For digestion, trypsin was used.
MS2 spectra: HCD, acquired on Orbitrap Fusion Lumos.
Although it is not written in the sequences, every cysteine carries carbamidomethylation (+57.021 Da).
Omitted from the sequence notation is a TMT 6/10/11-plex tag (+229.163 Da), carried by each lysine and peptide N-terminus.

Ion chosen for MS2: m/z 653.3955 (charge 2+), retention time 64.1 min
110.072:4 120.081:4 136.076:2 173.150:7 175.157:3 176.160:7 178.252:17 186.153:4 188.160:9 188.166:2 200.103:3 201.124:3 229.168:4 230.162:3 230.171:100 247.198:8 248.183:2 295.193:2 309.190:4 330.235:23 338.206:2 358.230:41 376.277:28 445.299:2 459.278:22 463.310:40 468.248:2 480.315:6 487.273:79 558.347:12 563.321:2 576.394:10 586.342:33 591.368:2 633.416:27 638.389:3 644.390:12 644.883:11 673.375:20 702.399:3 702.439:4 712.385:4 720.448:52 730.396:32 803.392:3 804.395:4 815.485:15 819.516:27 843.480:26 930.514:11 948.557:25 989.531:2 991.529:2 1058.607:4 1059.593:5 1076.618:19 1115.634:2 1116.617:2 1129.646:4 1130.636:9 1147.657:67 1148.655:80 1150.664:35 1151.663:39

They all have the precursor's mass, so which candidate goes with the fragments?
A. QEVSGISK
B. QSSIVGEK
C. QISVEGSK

It's A: QEVSGISK.

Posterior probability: 0.99
Marked peaks: int(IS) = 201.124 | cleaved tag = 230.171 | a1 = 330.235 | b1 = 358.230 | y1 = 376.277 | y2-H2O = 445.299 | a2 = 459.278 | y2 = 463.310 | b2 = 487.273 | a3 = 558.347 | y3 = 576.394 | b3 = 586.342 | y4 = 633.416 | p-H2O 2+ = 644.390 | p-NH3 2+ = 644.883 | b4 = 673.375 | a5 = 702.399 | y5-H2O = 702.439 | b5-H2O = 712.385 | y5 = 720.448 | b5 = 730.396 | a6 = 815.485 | y6 = 819.516 | b6 = 843.480 | b7 = 930.514 | y7 = 948.557